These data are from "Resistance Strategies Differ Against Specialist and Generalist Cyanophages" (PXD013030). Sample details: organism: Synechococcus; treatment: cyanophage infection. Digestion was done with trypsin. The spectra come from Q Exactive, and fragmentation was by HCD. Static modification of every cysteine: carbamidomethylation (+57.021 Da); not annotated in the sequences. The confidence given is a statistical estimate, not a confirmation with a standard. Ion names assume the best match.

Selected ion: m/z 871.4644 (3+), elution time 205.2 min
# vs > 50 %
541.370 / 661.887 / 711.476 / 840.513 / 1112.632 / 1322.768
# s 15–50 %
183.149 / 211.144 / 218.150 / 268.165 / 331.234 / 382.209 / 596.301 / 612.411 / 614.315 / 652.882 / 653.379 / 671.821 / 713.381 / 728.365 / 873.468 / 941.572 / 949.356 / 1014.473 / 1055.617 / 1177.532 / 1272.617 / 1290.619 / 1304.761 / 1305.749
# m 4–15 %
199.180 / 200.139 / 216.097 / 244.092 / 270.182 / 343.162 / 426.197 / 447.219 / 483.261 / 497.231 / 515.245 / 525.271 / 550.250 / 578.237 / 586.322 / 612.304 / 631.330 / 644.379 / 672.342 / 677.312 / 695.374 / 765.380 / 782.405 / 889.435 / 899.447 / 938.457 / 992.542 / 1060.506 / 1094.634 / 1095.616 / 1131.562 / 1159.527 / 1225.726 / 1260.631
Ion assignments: 218.150: y2 +AK, 331.234: y3 +I, 541.370: y5 +PI, 612.411: y6 +A, 711.476: y7 +V, 840.513: y8 +E, 941.572: y9 +T, 1055.617: y10 +N, 1112.632: y11 +G, 1225.726: y12 +L, 1322.768: y13 +P, 661.887: y13^2, 515.245: b6, 614.315: b7 +V, 713.381: b8 +V, 899.447: b10 +GE, 1014.473: b11 +D, 1177.532: b12 +Y, 1290.619: b13 +L, 200.139: y2-H2O, 1304.761: y13-H2O, 1305.749: y13-NH3, 652.882: y13-H2O^2, 653.379: y13-NH3^2, 497.231: b6-H2O, 596.301: b7-H2O, 695.374: b8-H2O, 1159.527: b12-H2O, 1272.617: b13-H2O, 586.322: a7, 183.149: internal LP-CO, 211.144: internal LP, 216.097: internal NT, 244.092: internal GGE, 268.165: internal PLG, 343.162: internal GGEV, 382.209: internal PLGN
Possible identities:
1. ASLGGEVVGEDYLPLGNTEVAPIIAK - 99%
Formula: C117H190N28O39
Theoretical neutral mass: 2611.3745 Da
Share of listed intensity explained: 77%
Specificity: one end was not made by the enzyme